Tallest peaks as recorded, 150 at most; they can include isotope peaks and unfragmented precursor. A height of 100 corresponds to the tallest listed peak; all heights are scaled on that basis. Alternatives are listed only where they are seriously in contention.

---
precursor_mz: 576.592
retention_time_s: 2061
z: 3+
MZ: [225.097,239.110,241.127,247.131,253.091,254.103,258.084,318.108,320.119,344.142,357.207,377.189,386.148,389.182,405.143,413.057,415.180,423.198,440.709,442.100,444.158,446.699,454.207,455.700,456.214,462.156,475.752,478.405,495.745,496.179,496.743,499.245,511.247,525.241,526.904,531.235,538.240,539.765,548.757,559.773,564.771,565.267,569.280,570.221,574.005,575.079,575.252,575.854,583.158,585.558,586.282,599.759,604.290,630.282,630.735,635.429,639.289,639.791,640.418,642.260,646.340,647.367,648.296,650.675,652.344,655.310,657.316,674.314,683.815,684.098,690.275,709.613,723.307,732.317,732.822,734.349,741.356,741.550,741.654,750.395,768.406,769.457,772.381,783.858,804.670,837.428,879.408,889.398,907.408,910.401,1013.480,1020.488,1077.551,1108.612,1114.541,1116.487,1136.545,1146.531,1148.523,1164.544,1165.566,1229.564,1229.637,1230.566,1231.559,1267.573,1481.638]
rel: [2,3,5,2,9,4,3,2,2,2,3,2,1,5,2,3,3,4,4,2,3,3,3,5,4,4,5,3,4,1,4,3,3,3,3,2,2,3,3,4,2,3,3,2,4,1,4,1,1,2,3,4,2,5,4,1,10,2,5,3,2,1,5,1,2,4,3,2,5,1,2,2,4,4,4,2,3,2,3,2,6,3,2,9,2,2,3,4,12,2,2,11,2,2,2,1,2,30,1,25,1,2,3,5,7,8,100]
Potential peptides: {"DHPYGHTVIGSMADLD": "99%"}
Mods: none
Molecular formula: C74H110N20O26S
Theoretical neutral mass: 1726.7621 Da
Matched intensity: 49%
Bonds covered: 8 of 15
From protein: M16 family peptidase (CCNA_02661, A0A0H3CB39)
Neutral mass: 1726.754 Da
Fragment annotation:
247.131 → y2
253.091 → b2
570.221 → b5
907.408 → b8
454.207 → b8^2+
1020.488 → b9
1164.544 → b11
648.296 → b12^2+
683.815 → b13^2+
1481.638 → b14
344.142 → y3-H2O
415.180 → y4-H2O
690.275 → y7-H2O
889.398 → b8-H2O
1146.531 → b11-H2O
639.289 → b12-H2O^2+
732.317 → b14-H2O^2+
225.097 → a2
879.408 → a8
1136.545 → a11
405.143 → internal SMAD
639.791 → b12-H2O^2+ M+1
732.822 → b14-H2O^2+ M+1

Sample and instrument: The sample was sourced from Caulobacter vibrioides NA1000. Conditions of this sample: strain: NA1000; medium: PYE. Digest: trypsin. Tandem mass spectra were obtained on timsTOF Pro.